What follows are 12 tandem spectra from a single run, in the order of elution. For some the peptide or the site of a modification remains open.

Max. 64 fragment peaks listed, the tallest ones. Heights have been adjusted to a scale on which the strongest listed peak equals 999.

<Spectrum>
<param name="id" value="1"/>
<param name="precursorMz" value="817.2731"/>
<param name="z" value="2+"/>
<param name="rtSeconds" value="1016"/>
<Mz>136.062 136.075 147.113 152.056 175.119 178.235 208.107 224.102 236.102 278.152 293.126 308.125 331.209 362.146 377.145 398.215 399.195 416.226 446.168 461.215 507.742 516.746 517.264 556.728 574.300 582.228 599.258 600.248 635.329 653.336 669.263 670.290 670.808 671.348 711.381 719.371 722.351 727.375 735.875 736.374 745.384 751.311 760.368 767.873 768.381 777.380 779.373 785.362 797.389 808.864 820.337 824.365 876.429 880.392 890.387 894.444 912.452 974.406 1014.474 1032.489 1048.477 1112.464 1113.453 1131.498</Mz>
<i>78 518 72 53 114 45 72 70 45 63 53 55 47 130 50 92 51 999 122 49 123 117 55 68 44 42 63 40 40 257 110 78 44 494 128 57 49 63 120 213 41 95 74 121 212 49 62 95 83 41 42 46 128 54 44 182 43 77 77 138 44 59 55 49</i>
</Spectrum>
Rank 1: SGYS(ph)S(ph)PGS(ph)PGTPGSR
Confidence in the match: 0.85
Other possibilities: something unlisted (prob. 0.15)
Elemental formula: C57H91N18O32P3; Error: +3.5 ppm; Share of listed intensity explained: 44%; Protein's organism: Mus musculus
Interpreted peaks: 136.075: Imm-Y | 175.119: y1 | 308.125: b3 | 377.145: b4-H3PO4 | 398.215: y4-H2O | 399.195: y4-NH3 | 416.226: y4 | 574.300: y6 | 653.336: y7-H2O | 671.348: y7 | 797.389: y9-H3PO4 | 820.337: y8-H2O | 894.444: y10-H3PO4 | 974.406: y10-H2O

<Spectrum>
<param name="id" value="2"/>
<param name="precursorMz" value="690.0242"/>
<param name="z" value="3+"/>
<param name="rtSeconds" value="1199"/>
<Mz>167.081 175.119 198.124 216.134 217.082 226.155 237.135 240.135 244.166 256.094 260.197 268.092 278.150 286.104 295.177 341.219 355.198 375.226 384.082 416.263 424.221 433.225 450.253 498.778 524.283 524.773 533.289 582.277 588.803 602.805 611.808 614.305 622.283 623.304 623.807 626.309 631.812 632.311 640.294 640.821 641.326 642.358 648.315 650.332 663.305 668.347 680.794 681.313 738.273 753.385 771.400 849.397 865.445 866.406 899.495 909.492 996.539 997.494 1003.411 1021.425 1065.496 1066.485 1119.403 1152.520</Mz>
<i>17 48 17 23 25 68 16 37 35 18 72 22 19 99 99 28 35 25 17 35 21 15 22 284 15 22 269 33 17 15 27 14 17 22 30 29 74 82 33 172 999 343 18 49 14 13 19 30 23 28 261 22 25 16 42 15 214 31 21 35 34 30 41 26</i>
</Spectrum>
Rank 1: not identified

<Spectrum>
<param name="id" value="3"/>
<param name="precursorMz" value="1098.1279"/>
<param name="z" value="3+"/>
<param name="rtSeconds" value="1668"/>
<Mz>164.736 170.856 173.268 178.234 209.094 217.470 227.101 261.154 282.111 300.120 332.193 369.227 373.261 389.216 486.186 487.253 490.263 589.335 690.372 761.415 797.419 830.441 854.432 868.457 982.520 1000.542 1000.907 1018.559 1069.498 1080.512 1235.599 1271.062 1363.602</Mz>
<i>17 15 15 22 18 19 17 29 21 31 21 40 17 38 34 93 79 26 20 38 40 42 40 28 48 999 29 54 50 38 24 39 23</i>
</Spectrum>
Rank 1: VS(ph)PSDADSTVSEESS(ph)ERDAGEKAPAAAPENK isolated at M+1
Confidence in the match: 0.10
Other possibilities: VS(ph)PSDADS(ph)TVSEESSERDAGEKAPAAAPENK isolated at M+1 (prob. 0.10); VS(ph)PSDADSTVSEES(ph)SERDAGEKAPAAAPENK isolated at M+1 (prob. 0.10); VS(ph)PSDADSTVS(ph)EESSERDAGEKAPAAAPENK isolated at M+1 (prob. 0.10); something unlisted (prob. 0.60)
Same sequence; the site is what is uncertain.
Interpreted peaks (first sequence): 261.154: y2 | 487.253: y4 | 490.263: y10-NH3^2 | 797.419: y8 | 868.457: y9 | 1363.602: y26^2

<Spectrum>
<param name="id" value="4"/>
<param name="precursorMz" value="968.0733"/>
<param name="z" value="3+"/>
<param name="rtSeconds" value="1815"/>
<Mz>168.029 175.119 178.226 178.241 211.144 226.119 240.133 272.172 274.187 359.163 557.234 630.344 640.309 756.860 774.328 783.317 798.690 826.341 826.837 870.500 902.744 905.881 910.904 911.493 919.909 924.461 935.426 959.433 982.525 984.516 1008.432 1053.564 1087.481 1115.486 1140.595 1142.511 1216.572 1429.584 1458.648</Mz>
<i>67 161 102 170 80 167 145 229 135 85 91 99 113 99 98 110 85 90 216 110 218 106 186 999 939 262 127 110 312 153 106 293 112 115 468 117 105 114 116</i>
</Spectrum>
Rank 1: SRDES(ph)ASETST(ph)PSEHSAAPSPQVEVR isolated at M+1
Confidence in the match: 0.10
Other possibilities: SRDESAS(ph)ETST(ph)PSEHSAAPSPQVEVR isolated at M+1 (prob. 0.10); SRDESASETS(ph)T(ph)PSEHSAAPSPQVEVR isolated at M+1 (prob. 0.10); SRDESASETST(ph)PS(ph)EHSAAPSPQVEVR isolated at M+1 (prob. 0.05); something unlisted (prob. 0.65)
Same sequence; the site is what is uncertain.
Interpreted peaks (first sequence): 175.119: y1 | 240.133: internal-AAP | 274.187: y2 | 359.163: b3 | 557.234: b5-H3PO4 | 911.493: y8 | 982.525: y9 | 1053.564: y10 | 1115.486: y21-NH3^2 | 1140.595: y11

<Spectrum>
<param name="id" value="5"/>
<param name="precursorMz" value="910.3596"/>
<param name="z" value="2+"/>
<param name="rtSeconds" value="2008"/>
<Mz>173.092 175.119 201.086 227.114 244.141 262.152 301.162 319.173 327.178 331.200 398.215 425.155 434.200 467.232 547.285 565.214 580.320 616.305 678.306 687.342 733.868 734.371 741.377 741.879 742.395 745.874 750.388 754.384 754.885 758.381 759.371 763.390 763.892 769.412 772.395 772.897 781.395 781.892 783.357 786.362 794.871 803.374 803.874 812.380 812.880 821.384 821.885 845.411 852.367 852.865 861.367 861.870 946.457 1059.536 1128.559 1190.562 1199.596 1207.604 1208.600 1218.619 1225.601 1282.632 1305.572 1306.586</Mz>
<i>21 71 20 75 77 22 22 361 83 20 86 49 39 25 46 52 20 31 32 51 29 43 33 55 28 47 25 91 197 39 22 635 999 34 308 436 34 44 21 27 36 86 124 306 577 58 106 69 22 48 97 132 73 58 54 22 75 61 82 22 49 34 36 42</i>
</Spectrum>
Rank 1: SRT(ph)AS(ph)LTSAAS(ph)IDGSR
Confidence in the match: 0.95
Elemental formula: C62H113N22O35P3; Error: +5.2 ppm; Share of listed intensity explained: 23%; Protein's organism: Mus musculus
Interpreted peaks: 175.119: y1 | 227.114: b2-NH3 | 244.141: b2 | 262.152: y2 | 301.162: y3-H2O | 319.173: y3 | 327.178: b3-H3PO4 | 398.215: b4-H3PO4 | 425.155: b3 | 434.200: y4 | 547.285: y5 | 565.214: b5-H3PO4 | 616.305: y6-H3PO4 | 687.342: y7-H3PO4 | 758.381: y8-H3PO4 | 845.411: y9-H3PO4 | 861.367: p-H3PO4^2 | 861.870: p-H3PO4^2+i | 946.457: y10-H3PO4 | 1059.536: y11-H3PO4

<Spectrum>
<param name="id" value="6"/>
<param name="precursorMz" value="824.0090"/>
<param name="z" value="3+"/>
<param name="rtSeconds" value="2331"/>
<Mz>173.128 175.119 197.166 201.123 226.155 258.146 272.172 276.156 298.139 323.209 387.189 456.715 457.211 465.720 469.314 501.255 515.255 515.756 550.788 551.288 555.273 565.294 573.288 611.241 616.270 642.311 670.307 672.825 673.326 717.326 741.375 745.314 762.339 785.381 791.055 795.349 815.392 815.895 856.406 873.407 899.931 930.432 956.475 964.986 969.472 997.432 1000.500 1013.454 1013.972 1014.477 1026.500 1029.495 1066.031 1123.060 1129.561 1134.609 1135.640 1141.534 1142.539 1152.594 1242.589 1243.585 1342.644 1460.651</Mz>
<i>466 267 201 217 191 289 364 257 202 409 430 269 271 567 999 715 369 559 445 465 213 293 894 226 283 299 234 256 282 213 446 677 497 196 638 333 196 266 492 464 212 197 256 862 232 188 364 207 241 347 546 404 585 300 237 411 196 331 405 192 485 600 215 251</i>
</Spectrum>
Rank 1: not identified

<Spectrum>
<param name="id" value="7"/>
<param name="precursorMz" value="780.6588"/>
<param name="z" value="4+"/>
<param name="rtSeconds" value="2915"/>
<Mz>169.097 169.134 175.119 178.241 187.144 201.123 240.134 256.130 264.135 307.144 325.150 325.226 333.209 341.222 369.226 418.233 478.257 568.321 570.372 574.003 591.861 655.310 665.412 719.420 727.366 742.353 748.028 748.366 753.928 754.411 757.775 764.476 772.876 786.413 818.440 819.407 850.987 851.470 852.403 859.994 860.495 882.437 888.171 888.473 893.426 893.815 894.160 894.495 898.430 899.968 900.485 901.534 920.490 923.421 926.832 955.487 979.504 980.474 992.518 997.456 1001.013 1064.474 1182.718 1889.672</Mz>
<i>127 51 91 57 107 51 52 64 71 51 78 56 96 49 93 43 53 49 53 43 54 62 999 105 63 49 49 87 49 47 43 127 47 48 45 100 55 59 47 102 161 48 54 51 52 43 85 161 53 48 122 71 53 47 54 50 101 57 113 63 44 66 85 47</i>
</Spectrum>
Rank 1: PASSPPSQSASPVKPPS(ph)PGTPALHVPAKPPR
Confidence in the match: 0.85
Other possibilities: something unlisted (prob. 0.15)
Elemental formula: C136H220N39O43P; Error: +3.1 ppm; Share of listed intensity explained: 44%; Protein's organism: Mus musculus
Interpreted peaks: 169.097: b2 | 175.119: y1 | 256.130: b3 | 325.150: b4-H2O | 325.226: internal-PVK | 333.209: y6^2 | 369.226: y3 | 591.861: y11^2 | 665.412: y6 | 719.420: y14^2 | 753.928: y15-H3PO4^2 | 764.476: y7 | 850.987: y17-H3PO4^2 | 899.968: y17^2 | 901.534: y8 | 955.487: y28^3 | 997.456: b11 | 1182.718: y11

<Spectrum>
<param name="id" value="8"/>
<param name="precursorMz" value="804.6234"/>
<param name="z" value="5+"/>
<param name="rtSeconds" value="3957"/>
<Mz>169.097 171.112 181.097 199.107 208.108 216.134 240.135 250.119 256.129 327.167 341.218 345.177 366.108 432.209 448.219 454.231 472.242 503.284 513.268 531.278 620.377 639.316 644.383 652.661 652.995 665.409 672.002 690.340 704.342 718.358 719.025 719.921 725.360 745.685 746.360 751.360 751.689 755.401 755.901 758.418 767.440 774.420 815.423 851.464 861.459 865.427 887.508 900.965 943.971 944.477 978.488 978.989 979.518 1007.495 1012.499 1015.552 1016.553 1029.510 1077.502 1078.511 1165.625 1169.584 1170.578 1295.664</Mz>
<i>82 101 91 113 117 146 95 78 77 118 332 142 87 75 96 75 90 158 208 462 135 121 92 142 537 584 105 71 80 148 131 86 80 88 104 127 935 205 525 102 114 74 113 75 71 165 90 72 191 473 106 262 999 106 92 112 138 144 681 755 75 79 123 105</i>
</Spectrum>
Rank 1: not identified

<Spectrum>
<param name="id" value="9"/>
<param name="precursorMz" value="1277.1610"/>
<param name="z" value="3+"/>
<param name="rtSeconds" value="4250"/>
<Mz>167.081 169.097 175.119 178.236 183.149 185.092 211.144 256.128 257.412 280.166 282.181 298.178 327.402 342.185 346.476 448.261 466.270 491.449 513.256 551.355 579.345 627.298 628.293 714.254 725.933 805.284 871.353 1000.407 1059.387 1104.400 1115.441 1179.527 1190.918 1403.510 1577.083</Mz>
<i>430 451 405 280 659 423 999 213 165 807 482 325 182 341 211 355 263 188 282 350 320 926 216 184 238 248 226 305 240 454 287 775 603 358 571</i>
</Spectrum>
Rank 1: LPAPSLPLMMEGNGN(deam)GHEHC(cam)S(ph)DC(cam)ENEEDNSHNR isolated at M+1
Confidence in the match: 0.70
Other possibilities: LPAPSLPLMMEGN(deam)GNGHEHC(cam)S(ph)DC(cam)ENEEDNSHNR isolated at M+1 (prob. 0.15); something unlisted (prob. 0.15)
Protein's organism: Mus musculus
Interpreted peaks (first sequence): 167.081: internal-PS-H2O | 169.097: internal-PA | 175.119: y1 | 183.149: a2 | 185.092: internal-PS | 211.144: b2 | 256.128: internal-APS | 280.166: internal-PSL-H2O | 282.181: b3 | 298.178: internal-PSL | 342.185: internal-PLM | 448.261: b5-H2O | 466.270: b5 | 513.256: y4 | 551.355: a6 | 579.345: b6 | 627.298: y5 | 871.353: y7 | 1000.407: y8 | 1104.400: y18-H3PO4^2 | 1403.510: y11

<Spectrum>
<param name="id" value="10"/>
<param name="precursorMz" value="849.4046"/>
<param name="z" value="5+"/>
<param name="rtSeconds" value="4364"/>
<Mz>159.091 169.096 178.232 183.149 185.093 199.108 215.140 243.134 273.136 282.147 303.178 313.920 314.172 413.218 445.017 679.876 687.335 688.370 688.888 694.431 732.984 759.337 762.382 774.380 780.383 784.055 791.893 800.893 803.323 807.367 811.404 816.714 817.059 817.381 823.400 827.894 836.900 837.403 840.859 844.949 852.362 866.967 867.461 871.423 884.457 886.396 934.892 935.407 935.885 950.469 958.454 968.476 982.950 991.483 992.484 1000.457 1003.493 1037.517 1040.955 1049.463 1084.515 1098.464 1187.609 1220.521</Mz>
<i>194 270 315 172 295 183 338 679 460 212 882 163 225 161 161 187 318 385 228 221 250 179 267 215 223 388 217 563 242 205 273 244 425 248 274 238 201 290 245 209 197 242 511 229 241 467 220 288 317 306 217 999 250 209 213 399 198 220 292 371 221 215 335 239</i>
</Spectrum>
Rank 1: LEAPPSPSLGSGLGSKPLPPYPTEPSS(ph)PERS(ph)PPSPATDQR isolated at M+2
Confidence in the match: 0.60
Other possibilities: LEAPPSPSLGSGLGSKPLPPYPTEPS(ph)SPERS(ph)PPSPATDQR isolated at M+2 (prob. 0.20); something unlisted (prob. 0.20)
Same sequence; the site is what is uncertain.
Interpreted peaks (first sequence): 215.140: a2 | 243.134: b2 | 282.147: internal-PPS | 303.178: y2 | 314.172: b3 | 687.335: y6 | 759.337: y13^2 | 774.380: y7 | 844.949: b18^2 | 871.423: y8 | 934.892: y16^2 | 950.469: y9-H2O | 968.476: y9 | 1037.517: y10-H3PO4 | 1049.463: y19-H3PO4^2 | 1098.464: y19^2

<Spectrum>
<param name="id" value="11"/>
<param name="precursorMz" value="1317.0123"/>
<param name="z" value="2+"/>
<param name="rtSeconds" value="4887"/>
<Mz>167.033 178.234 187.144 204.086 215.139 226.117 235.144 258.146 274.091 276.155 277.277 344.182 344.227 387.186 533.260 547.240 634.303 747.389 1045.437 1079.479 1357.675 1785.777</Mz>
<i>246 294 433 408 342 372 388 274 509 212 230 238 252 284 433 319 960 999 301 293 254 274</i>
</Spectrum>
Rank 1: YVEDTDGS(ph)S(ph)PEDLM(ox)AVLTGAEEK isolated at M+1
Confidence in the match: 0.35
Other possibilities: YVEDT(ph)DGSS(ph)PEDLM(ox)AVLTGAEEK isolated at M+1 (prob. 0.15); something unlisted (prob. 0.50)
Same sequence; the site is what is uncertain.
Interpreted peaks (first sequence): 187.144: internal-LT-CO | 215.139: internal-LT | 235.144: a2 | 258.146: y2-H2O | 276.155: y2 | 387.186: y3-H2O | 533.260: y5 | 634.303: y6 | 747.389: y7

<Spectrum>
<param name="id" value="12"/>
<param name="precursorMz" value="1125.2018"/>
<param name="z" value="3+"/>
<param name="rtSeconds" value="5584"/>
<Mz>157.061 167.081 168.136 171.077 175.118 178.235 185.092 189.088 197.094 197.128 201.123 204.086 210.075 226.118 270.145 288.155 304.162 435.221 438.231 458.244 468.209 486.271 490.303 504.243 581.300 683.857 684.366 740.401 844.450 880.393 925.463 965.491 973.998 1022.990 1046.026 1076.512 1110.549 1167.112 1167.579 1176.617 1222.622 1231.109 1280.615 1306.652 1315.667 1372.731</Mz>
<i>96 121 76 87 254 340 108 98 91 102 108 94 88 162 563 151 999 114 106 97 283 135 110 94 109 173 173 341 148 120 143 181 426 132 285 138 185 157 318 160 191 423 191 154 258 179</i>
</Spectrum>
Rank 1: STVFLS(ph)VGAIEGSPPSADLPSLQPSRS(ph)IDER isolated at M+1
Confidence in the match: 0.35
Other possibilities: STVFLS(ph)VGAIEGSPPSADLPS(ph)LQPSRSIDER isolated at M+1 (prob. 0.30); STVFLS(ph)VGAIEGSPPSADLPSLQPS(ph)RSIDER isolated at M+1 (prob. 0.25)
Same sequence; the site is what is uncertain.
Protein's organism: Mus musculus
Interpreted peaks (first sequence): 167.081: internal-SP-H2O | 171.077: b2-H2O | 175.118: y1 | 185.092: internal-SP | 189.088: b2 | 201.123: internal-TV | 226.118: internal-QP | 270.145: b3-H2O | 288.155: b3 | 304.162: y2 | 435.221: b4 | 468.209: internal-PPSAD | 683.857: y12-H3PO4^2 | 740.401: y13-H3PO4^2 | 844.450: b9-H3PO4 | 925.463: y17-H3PO4^2 | 973.998: y18-H3PO4^2 | 1022.990: y18^2 | 1046.026: y20-H3PO4^2 | 1110.549: y21-H3PO4^2 | 1167.112: y22-H3PO4^2 | 1231.109: y24-H3PO4^2 | 1280.615: y10

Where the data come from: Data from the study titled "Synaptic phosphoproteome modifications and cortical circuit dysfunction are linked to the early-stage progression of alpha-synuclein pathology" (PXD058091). The sample was taken from Mus musculus. Sample conditions: strain: C57; material: sensorimotor cortex homogenate; treatment: monomeric alpha-synuclein (control); time: 3 months post-injection; extract: phosphopeptide enrichment (PolyMAC). For digestion, trypsin was used. Instrument: Orbitrap Fusion Lumos (fragmentation by HCD).